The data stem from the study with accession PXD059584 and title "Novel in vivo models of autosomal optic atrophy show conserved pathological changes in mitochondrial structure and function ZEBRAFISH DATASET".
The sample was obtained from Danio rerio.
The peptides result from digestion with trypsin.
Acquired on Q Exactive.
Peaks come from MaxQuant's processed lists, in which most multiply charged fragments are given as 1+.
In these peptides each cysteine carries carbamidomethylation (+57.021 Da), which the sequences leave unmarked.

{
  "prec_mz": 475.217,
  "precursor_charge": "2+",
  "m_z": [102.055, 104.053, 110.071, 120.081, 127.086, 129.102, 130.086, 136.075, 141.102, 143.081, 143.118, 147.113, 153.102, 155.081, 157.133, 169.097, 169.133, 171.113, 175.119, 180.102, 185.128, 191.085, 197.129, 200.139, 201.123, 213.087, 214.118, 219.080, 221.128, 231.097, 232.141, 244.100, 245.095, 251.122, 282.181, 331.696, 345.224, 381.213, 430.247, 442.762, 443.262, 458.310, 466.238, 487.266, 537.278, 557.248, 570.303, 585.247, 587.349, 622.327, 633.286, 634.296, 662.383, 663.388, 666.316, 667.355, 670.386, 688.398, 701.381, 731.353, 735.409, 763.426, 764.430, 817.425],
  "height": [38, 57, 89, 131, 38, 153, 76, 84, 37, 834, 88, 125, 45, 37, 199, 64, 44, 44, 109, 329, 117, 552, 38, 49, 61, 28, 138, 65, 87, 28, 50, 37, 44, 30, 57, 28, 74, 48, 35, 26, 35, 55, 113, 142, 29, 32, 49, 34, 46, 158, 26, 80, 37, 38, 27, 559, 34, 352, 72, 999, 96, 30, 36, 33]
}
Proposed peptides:
1. SMPM[+15.9949]GPWK (95%)
Modified residues: oxidation on M4 | Elemental formula: C42H64N10O11S2 | Bonds covered: 5 of 7 | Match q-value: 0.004 | Observed mass: 948.419 Da | Peptide ends: one end was not made by the enzyme
Annotated peaks:
y1: 147.113
y3: 430.247
y4: 487.266
y5: 634.296
y6: 731.353
b2: 219.080
y1-H2O: 129.102
y1-NH3: 130.086
y5-CH4SO: 570.303
y6-CH4SO: 667.355
a2: 191.085
int PM[+15.9949]GPW: 585.247
imm(M): 104.053